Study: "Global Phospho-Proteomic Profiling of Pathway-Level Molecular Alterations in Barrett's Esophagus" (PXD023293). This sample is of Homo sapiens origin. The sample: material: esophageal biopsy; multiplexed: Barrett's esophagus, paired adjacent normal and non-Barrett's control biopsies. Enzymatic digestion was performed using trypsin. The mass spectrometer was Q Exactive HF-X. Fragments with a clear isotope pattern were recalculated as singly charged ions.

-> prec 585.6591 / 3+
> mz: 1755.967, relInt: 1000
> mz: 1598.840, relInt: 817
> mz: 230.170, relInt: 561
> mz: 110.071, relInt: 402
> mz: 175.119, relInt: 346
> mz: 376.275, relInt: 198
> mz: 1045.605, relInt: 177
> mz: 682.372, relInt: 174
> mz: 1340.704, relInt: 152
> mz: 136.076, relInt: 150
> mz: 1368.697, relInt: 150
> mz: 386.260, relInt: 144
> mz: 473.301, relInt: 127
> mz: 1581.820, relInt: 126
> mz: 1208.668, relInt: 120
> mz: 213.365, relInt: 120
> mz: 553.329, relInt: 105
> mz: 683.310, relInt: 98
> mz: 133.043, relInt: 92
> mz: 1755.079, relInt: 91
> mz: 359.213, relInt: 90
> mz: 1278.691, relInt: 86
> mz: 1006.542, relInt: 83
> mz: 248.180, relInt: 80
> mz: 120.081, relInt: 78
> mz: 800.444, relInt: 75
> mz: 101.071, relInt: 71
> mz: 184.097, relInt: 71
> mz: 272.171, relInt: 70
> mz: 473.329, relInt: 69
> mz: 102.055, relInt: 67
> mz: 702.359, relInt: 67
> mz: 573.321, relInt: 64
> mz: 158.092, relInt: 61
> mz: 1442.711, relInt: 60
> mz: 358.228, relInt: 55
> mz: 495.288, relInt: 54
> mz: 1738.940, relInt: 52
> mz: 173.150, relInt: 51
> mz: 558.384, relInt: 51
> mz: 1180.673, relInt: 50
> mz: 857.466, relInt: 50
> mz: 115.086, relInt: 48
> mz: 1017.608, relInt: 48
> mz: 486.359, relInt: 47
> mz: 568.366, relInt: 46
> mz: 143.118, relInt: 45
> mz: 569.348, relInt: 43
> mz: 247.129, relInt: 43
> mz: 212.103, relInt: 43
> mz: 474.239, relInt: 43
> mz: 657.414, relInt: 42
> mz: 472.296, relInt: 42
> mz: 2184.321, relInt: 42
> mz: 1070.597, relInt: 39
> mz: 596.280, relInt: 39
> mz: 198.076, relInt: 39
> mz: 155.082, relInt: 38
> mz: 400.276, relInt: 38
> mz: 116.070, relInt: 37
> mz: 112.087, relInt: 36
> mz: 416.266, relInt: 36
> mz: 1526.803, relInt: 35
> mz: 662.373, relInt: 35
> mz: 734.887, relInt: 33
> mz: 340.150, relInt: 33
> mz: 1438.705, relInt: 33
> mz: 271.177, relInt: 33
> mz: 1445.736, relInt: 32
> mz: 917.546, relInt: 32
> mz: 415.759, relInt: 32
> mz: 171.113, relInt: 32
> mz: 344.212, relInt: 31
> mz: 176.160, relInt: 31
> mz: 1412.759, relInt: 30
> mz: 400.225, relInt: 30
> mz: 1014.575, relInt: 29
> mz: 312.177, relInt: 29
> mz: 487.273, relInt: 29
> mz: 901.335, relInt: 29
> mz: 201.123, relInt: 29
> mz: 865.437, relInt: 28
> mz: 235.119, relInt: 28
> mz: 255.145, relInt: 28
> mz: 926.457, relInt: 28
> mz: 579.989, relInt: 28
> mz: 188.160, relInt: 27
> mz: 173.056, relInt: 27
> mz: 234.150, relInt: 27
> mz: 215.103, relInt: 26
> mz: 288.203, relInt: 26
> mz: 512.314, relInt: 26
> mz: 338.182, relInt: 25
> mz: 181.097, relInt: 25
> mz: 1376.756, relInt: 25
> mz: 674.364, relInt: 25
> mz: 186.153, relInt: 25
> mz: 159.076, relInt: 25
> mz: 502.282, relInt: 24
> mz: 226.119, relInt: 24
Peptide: (tmt)-NK(tmt)ESQYC(cam)VLR
Chance of being right: 90%
Modified residues: a TMT 6/10/11-plex tag on the N-terminus, a TMT 6/10/11-plex tag on K2 and carbamidomethylation on C7
Molecular formula: C70[13C]8H129N19[15N]2O22S
Bonds covered: 8 of 9
Source protein: Nesprin-2 (SYNE2, Q8WXH0)
Location: 2514-2523
Neutral mass: 1753.955 Da
Peaks accounted for: 175.12 [y1], 288.20 [y2], 344.21 [b1], 415.76 [b3 2+], 917.55 [b4], 1045.61 [b5], 1208.67 [b6], 1368.70 [b7], 158.09 [y1-NH3], 271.18 [y2-NH3], 1017.61 [a5], 1180.67 [a6], 1340.70 [a7], 579.99 [precursor-NH3 3+], 101.07 [imm(Q)], 102.06 [imm(E)], 112.09 [imm(R-NH3)], 133.04 [imm(C(cam))], 136.08 [imm(Y)], 230.17 [intact tag]